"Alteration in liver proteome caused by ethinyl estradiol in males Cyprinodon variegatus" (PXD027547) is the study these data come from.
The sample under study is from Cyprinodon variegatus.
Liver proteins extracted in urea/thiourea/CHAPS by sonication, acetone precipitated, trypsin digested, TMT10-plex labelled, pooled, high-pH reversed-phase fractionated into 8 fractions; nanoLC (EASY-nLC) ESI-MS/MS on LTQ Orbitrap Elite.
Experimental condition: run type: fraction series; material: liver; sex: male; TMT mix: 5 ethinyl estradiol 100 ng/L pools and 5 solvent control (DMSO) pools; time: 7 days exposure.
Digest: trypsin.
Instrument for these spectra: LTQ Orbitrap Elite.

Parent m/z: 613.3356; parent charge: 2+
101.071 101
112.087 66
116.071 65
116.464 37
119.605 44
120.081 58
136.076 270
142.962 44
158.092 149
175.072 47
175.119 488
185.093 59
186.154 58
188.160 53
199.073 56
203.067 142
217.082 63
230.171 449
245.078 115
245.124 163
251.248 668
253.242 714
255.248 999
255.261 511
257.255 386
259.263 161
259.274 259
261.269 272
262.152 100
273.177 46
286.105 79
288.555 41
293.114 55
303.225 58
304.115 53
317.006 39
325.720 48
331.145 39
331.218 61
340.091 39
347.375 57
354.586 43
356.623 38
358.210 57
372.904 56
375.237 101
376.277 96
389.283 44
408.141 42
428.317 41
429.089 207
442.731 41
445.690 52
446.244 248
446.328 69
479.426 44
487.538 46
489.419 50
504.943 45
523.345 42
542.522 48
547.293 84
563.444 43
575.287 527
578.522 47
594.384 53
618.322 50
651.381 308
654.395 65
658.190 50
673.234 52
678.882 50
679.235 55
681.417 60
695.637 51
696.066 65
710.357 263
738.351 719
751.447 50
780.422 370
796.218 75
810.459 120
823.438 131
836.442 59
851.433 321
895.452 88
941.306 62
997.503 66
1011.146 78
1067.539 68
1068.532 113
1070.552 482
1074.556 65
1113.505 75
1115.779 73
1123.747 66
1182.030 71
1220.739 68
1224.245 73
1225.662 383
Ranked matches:
* (+229.16)-TDEYLLSR	0.99
Chemical formula: C51[13C]4H89N12[15N]O18; Calculated monoisotopic mass: 1224.6553 Da; Matched intensity: 39%; Bonds covered: 7 of 7; Measured neutral mass: 1224.657 Da; Order taken from the database: none
Labelled peaks: 112.087: imm(R-NH3), 136.076: imm(Y), 158.092: y1-NH3, 175.119: y1, 230.171: tag ion, 245.124: y2-NH3, 262.152: y2, 303.225: a1, 331.218: b1, 358.210: y3-NH3, 375.237: y3, 408.141: internal-DEY, 446.244: b2, 547.293: a3, 575.287: b3, 651.381: y5, 710.357: a4, 738.351: b4, 780.422: y6, 823.438: a5, 851.433: b5, 895.452: y7, 1225.662: precursor